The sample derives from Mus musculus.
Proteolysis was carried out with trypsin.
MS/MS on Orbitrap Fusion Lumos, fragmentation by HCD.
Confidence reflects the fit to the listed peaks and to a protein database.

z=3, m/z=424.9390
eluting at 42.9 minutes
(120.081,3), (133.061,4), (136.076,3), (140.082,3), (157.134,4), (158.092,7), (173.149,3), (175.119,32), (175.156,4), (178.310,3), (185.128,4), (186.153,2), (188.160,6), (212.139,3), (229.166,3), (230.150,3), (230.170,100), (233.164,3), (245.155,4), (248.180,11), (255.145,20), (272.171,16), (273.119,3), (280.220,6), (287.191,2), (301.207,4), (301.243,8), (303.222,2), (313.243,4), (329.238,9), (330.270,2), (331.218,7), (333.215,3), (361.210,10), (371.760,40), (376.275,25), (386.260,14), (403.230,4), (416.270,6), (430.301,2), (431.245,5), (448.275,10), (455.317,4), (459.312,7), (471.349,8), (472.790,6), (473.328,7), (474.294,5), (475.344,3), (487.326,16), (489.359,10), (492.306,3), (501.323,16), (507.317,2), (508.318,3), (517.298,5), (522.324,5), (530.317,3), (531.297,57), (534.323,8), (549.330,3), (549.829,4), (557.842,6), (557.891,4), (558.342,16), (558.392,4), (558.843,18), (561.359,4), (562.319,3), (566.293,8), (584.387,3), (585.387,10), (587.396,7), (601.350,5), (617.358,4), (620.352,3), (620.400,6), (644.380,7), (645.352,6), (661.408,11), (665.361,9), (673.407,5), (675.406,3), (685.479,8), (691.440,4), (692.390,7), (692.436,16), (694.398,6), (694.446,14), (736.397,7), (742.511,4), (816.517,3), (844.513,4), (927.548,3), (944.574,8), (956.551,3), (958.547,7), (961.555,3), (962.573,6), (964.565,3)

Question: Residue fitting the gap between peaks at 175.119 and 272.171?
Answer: The match is proline (P): gap 97.052, residue mass 97.053.

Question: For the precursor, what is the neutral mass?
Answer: The calculation (m/z − 1.00728) × 3 returns 1271.795 Da.

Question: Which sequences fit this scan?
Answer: [TMT6plex]-VSDLK[TMT6plex]PR
Estimated confidence: very high, 98%
Not ruled out: none found

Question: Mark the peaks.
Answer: 158.092 y1-NH3 | 175.119 y1 | 230.170 tag ion | 255.145 y2-NH3 | 272.171 y2 | 301.243 a1 | 329.238 b1 | 371.760 y4++ | 416.270 b2 | 472.790 y6++ | 501.323 b5++ | 531.297 b3 | 644.380 b4 | 673.407 internal SDLK[TMT6plex] | 742.511 y4 | 927.548 y6-NH3 | 944.574 y6

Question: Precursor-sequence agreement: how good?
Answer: The calculated m/z is 424.9395, so the error is -1.2 ppm.